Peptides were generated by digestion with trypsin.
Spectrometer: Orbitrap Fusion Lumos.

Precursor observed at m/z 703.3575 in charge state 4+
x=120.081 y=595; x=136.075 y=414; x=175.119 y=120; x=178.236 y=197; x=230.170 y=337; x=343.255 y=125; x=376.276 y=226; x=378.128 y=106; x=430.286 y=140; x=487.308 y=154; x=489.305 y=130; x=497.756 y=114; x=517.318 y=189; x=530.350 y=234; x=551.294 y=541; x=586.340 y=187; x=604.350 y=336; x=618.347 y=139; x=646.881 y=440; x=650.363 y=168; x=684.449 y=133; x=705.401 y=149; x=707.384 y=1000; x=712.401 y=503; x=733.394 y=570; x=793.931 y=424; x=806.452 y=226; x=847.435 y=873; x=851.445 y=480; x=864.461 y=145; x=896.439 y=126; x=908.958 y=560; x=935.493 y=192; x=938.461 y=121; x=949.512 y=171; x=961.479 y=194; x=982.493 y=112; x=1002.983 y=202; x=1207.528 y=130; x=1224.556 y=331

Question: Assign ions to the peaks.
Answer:
mz,ion
175.119,y1
551.294,y5
650.363,y6
707.384,y7
806.452,y8
935.493,y9
646.881,y10 2+
712.401,y11 2+
793.931,y12 2+
851.445,y13 2+
908.958,y14 2+
982.493,y15 2+
343.255,b1
430.286,b2
517.318,b3
604.350,b4
733.394,b5
847.435,b6
1224.556,b9
938.461,b12 2+
1002.983,b13 2+
586.340,b4-H2O
1207.528,b9-NH3
705.401,a5
378.128,FDD internal
487.308,K[+229.1629]E internal
489.305,MK[+229.1629] internal
618.347,MK[+229.1629]E internal
120.081,F immonium
136.075,Y immonium
230.170,intact tag

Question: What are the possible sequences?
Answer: [+229.1629]-LSSSENFDDYMK[+229.1629]EVGVGFATR, probability 0.99

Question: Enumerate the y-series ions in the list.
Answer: y1, y5, y6, y7, y8, y9, y10, y11, y12, y13, y14 and y15.

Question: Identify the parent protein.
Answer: Cytosolic fatty-acid binding proteins domain-containing protein (FABP4, A0ABI7W7X0), residues 11 to 31.

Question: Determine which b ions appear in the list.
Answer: b1, b2, b3, b4, b5, b6, b9, b12 and b13.